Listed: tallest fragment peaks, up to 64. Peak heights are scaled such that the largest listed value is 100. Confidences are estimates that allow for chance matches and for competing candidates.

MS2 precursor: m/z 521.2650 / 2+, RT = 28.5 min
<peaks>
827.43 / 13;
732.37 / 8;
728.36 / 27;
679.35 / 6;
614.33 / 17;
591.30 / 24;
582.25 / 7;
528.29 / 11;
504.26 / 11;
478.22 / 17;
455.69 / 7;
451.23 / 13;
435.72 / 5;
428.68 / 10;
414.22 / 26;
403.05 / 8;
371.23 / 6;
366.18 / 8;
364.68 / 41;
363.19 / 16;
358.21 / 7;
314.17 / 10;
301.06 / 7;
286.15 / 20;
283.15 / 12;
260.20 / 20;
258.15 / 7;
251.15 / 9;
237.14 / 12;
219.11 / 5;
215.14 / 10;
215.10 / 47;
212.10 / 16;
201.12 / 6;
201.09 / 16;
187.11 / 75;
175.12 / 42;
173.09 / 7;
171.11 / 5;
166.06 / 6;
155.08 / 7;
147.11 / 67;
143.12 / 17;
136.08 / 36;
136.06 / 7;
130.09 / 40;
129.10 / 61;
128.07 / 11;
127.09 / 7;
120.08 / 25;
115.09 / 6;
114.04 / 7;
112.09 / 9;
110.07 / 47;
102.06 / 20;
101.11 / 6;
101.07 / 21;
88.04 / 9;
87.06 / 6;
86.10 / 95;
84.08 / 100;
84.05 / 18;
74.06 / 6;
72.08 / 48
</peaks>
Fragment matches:
147.11 y(1) +K
363.19 y(3) +SE
478.22 y(4) +D
591.30 y(5) +L
728.36 y(6) +H
364.68 y(6)++
827.43 y(7) +V
414.22 y(7)++
215.10 b(2) +DV
314.17 b(3) +V
451.23 b(4) +H
679.35 b(6) +LD
129.10 y(1)-H2O
130.09 y(1)-NH3
258.15 y(2)-H2O
88.04 a(1)
187.11 a(2)
237.14 internal-VH
251.15 internal-HL
366.18 internal-HLD
72.08 Imm-V
84.05 Imm-E-H2O
84.08 Imm-K-NH3
86.10 Imm-L/I
101.11 Imm-K
102.06 Imm-E
110.07 Imm-H
Proposed peptide: DVVHLDSEK - 99%
Modifications: none
Formula: C44H72N12O17
Monoisotopic mass: 1040.5138 Da
Precursor error: +1.5 ppm
Bonds covered: 6 of 8
Protein's organism: Homo sapiens
Stretches of unproven order: D1-V2, S7-E8

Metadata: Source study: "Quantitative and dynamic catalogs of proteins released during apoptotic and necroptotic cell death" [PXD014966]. Sample origin: Homo sapiens. Conditions of this sample: time: 7 h; method: label-free. Protein cleavage by trypsin. Fragmentation was done with HCD.